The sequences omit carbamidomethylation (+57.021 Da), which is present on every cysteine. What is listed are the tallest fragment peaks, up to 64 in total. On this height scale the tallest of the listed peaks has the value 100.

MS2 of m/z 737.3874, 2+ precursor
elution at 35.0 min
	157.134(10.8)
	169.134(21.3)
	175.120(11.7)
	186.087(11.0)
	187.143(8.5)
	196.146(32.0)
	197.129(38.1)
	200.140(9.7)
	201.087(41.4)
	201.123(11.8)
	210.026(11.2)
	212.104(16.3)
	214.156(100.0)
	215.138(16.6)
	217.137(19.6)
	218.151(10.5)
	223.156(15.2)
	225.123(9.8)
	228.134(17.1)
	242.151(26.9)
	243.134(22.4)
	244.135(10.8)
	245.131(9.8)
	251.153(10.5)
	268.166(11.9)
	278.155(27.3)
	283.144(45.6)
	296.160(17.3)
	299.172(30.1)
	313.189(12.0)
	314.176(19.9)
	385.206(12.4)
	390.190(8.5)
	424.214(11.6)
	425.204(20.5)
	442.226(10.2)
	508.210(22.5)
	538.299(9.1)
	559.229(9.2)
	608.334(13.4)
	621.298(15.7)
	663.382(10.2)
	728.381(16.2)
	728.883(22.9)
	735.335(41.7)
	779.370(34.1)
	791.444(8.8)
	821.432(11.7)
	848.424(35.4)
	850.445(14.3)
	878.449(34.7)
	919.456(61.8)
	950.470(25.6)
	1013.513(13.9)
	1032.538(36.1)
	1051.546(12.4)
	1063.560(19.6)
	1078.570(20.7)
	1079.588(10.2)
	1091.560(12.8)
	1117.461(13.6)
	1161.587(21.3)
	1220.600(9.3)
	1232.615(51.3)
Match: QIAEIAINLDDMK [99%]
Chemical formula: C63H108N16O22S; Mass error: +3.9 ppm; Intensity explained: 55%; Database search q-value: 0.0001; Observed mass: 1472.760 Da; Order not fixed by the main ion series: Q1-I2, M12-K13
Fragment ions:
214.156,a2
919.456,y8
1232.615,y11
735.335,y6
201.087,AE internal
1032.538,y9
848.424,y7
299.172,AIN internal
278.155,y2
242.151,b2
728.883,p-NH3^2
508.210,y4
243.134,EI internal
1161.587,y10
425.204,b4-NH3
1063.560,b10-H2O
296.160,b3-NH3
228.134,IN internal
215.138,EI-CO internal
728.381,p-H2O^2
621.298,y5
608.334,b6-H2O
313.189,b3
424.214,b4-H2O
442.226,b4
225.123,b2-NH3
200.140,IN-CO internal

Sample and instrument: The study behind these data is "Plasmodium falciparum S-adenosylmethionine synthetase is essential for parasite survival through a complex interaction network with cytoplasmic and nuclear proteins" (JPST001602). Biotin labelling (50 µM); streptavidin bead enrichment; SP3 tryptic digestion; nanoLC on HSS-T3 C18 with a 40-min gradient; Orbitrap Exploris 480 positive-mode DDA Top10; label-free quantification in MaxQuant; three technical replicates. Peptides were generated by digestion with trypsin. Fragmentation was carried out by HCD.